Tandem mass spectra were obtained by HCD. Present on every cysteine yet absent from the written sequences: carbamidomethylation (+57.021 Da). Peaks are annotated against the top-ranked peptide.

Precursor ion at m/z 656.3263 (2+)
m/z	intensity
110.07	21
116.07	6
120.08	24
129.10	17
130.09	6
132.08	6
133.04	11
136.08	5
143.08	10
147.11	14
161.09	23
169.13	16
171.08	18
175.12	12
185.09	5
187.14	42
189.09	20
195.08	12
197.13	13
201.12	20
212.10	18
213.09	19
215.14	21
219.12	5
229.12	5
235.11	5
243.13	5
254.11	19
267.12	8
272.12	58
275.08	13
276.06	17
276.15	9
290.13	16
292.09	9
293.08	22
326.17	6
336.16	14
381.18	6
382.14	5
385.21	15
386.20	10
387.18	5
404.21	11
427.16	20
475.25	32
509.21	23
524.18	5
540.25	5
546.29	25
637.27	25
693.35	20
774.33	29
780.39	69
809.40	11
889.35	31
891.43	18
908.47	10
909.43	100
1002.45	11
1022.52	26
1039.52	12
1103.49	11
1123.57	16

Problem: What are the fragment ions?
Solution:
- y1 +K, 147.11
- y2 +E, 276.15
- y3 +Q, 404.21
- y4 +A, 475.25
- y5 +A, 546.29
- y6 +F, 693.35
- y7 +S, 780.39
- y8 +E, 909.43
- y9 +I, 1022.52
- y10 +T, 1123.57
- b2 +TS, 189.09
- b3 +T, 290.13
- y1-H2O, 129.10
- y1-NH3, 130.09
- y3-H2O, 386.20
- y3-NH3, 387.18
- y8-H2O, 891.43
- b2-H2O, 171.08
- b3-H2O, 272.12
- b4-H2O, 385.21
- a2, 161.09
- int AA, 143.08
- int TI-CO, 187.14
- int TI-H2O, 197.13
- int TI, 215.14
- int FA, 219.12
- int SF, 235.11
- int IE, 243.13
- immonium F, 120.08

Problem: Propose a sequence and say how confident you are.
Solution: TSTIESFAAQEK
P(correct): 0.99

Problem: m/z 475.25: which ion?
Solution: It is y4 at m/z 475.25: the last 4 residues (AQEK), charge 1+.